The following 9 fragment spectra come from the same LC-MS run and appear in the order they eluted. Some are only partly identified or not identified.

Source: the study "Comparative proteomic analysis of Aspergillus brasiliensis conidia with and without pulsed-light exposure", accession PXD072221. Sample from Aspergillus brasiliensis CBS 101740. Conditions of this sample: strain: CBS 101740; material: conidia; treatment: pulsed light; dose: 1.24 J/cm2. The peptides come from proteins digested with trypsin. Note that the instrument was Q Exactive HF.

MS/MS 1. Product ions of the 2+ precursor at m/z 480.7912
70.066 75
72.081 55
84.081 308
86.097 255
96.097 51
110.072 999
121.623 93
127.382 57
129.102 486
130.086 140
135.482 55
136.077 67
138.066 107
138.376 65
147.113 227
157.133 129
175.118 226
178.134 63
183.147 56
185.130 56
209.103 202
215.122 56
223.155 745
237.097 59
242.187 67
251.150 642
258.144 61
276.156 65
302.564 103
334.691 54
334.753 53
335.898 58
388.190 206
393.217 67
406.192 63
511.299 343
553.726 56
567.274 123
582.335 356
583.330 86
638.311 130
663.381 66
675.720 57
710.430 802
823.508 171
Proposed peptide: HLKAPPAAR, 0.85
Theoretical neutral mass: 959.5665 Da; Explained intensity: 60%; Backbone bonds with an ion: 5 of 8; Measured neutral mass: 959.568 Da; Order taken from the database: P5-A8
Fragment annotation:
70.066  imm(P)
84.081  imm(K-NH3)
86.097  imm(L/I)
110.072  imm(H)
175.118  y1
223.155  a2
242.187  internal-LK
251.150  b2
511.299  y5
582.335  y6
710.430  y7
823.508  y8

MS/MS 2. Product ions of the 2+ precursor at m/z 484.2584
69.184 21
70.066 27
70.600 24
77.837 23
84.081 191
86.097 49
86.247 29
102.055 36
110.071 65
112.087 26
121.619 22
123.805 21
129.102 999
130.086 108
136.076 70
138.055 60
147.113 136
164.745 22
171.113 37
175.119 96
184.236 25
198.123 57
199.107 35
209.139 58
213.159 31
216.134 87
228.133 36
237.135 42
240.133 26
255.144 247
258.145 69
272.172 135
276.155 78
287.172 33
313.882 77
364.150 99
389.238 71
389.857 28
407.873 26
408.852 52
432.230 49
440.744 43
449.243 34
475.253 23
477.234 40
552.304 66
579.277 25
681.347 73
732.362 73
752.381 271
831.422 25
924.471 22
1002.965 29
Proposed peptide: SKAEYLEK, 0.99
Theoretical neutral mass: 966.5022 Da; Explained intensity: 65%; Backbone bonds with an ion: 7 of 7; Measured neutral mass: 966.502 Da; Order taken from the database: none
Fragment annotation:
84.081  imm(K-NH3)
86.097  imm(L/I)
102.055  imm(E)
129.102  y1-H2O
130.086  y1-NH3
136.076  imm(Y)
147.113  y1
198.123  b2-H2O
199.107  b2-NH3
216.134  b2
258.145  y2-H2O
276.155  y2
287.172  b3
364.150  internal-AEY
389.238  y3
432.230  y7-NH3++
440.744  y7++
475.253  parent-H2O++
477.234  internal-AEYL
552.304  y4
579.277  b5
681.347  y5
752.381  y6

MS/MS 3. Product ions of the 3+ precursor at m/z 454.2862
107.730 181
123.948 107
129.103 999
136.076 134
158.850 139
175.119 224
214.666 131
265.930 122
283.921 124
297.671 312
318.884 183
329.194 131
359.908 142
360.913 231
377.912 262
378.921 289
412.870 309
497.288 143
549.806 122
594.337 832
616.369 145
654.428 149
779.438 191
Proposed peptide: IKGINKIPPQPR, 0.85
Theoretical neutral mass: 1359.8351 Da; Explained intensity: 30%; Backbone bonds with an ion: 4 of 11; Measured neutral mass: 1359.837 Da; Order taken from the database: I1-K6, P9-P11
Fragment annotation:
175.119  y1
297.671  y5++
497.288  y4
594.337  y5
654.428  b6

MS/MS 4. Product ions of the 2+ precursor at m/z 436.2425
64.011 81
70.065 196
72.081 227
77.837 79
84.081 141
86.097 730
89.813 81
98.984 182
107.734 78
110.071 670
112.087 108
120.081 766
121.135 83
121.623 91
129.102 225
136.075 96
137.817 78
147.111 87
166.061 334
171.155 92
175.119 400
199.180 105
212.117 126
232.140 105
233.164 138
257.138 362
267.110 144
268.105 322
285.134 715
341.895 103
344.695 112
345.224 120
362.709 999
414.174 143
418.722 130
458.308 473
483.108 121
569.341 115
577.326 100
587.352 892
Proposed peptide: FHELAVR, 0.99
Theoretical neutral mass: 870.4712 Da; Explained intensity: 68%; Backbone bonds with an ion: 5 of 6; Measured neutral mass: 870.470 Da; Order taken from the database: A5-V6
Fragment annotation:
72.081  imm(V)
86.097  imm(L/I)
110.071  imm(H)
112.087  imm(R-NH3)
120.081  imm(F)
175.119  y1
257.138  a2
267.110  internal-HE
285.134  b2
345.224  y3
362.709  y6++
414.174  b3
458.308  y4
569.341  y5-H2O
587.352  y5

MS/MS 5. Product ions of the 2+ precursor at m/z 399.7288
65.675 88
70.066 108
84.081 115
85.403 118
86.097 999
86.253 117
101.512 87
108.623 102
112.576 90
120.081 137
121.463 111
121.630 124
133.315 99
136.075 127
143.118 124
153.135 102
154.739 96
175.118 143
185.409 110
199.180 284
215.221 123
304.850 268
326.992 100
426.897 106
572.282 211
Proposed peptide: no confident match
Measured neutral mass: 797.443 Da

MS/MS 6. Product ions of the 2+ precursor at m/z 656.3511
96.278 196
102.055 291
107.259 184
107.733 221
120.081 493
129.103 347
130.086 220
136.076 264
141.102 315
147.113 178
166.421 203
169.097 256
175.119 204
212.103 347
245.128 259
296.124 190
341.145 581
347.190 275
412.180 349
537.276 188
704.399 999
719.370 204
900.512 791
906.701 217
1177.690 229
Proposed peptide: APNEPVPFIAEK, 0.90
Theoretical neutral mass: 1310.6871 Da; Explained intensity: 71%; Backbone bonds with an ion: 5 of 11; Measured neutral mass: 1310.688 Da; Order taken from the database: A1-P2, N3-E4, P5-V6, P7-I9, A10-E11
Fragment annotation:
102.055  imm(E)
120.081  imm(F)
129.103  y1-H2O
130.086  y1-NH3
141.102  a2
147.113  y1
169.097  b2
212.103  internal-PN
245.128  internal-PF
341.145  internal-PNE
347.190  y3
412.180  b4
704.399  y6
900.512  y8

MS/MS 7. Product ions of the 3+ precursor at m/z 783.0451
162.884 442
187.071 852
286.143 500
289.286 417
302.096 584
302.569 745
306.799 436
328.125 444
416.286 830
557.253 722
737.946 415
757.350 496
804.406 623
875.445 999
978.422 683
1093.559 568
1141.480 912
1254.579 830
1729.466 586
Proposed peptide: YAETQRDNYLFAATDDAAIAK, 0.90
Theoretical neutral mass: 2346.1128 Da; Explained intensity: 43%; Backbone bonds with an ion: 5 of 20; Measured neutral mass: 2346.113 Da; Order taken from the database: Y1-N8, F11-A12, T14-K21
Fragment annotation:
302.096  internal-DDA
804.406  y8
875.445  y9
978.422  b8
1093.559  y11
1141.480  b9
1254.579  b10

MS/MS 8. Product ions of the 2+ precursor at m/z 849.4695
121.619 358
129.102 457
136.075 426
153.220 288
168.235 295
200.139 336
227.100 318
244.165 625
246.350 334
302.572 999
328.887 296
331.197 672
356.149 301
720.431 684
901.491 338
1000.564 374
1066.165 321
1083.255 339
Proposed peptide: (ac)-SEPLTKVDSAIAISPK, 0.90
Theoretical neutral mass: 1696.9247 Da; Explained intensity: 44%; Backbone bonds with an ion: 6 of 15; Measured neutral mass: 1696.924 Da; Order taken from the database: S1-E2, L4-K6, D8-I13, P15-K16
Fragment annotation:
129.102  y1-H2O
244.165  y2
331.197  y3
356.149  b3
720.431  y14++
901.491  y9
1000.564  y10

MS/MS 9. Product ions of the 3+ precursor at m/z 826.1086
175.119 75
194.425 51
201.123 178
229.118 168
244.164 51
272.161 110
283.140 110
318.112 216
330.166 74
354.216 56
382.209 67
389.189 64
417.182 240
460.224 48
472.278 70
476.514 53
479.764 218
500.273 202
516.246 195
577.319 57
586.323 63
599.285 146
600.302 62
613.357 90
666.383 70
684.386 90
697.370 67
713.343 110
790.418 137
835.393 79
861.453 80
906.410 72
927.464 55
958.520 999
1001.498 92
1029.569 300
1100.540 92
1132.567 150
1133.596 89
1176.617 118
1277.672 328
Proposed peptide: unassigned
Measured neutral mass: 2475.304 Da